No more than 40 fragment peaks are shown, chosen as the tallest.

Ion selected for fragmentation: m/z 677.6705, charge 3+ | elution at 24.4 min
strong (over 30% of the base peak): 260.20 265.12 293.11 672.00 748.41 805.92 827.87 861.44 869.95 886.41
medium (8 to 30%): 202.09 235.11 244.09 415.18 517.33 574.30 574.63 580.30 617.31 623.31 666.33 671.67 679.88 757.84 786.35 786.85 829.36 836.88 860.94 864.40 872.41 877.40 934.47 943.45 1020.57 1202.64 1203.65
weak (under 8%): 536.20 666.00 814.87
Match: YEQDHRPEMNK[+86.0368]GTVIK (fair)
What each peak is: {"260.20": "y2 +IK", "517.33": "y5 +GTV", "1202.64": "y10", "679.88": "y11 2+ +R", "748.41": "y12 2+ +H", "805.92": "y13 2+ +D", "869.95": "y14 2+ +Q", "580.30": "y14 3+", "934.47": "y15 2+ +E", "623.31": "y15 3+", "293.11": "b2 +YE", "536.20": "b4 +QD", "829.36": "b6 +HR", "415.18": "b6 2+", "757.84": "b11 2+", "786.35": "b12 2+ +G", "836.88": "b13 2+ +T", "886.41": "b14 2+ +V", "860.94": "y14-H2O 2+", "861.44": "y14-NH3 2+", "827.87": "b13-H2O 2+", "877.40": "b14-H2O 2+", "265.12": "a2", "671.67": "precursor-H2O 3+", "672.00": "precursor-NH3 3+", "244.09": "internal QD", "786.85": "b12 2+ isotope", "1203.65": "y10 isotope"}

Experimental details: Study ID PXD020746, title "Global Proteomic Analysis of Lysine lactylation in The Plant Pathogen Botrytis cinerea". The proteins were cleaved with trypsin. The instrument was Q Exactive HF, and the fragmentation method was HCD.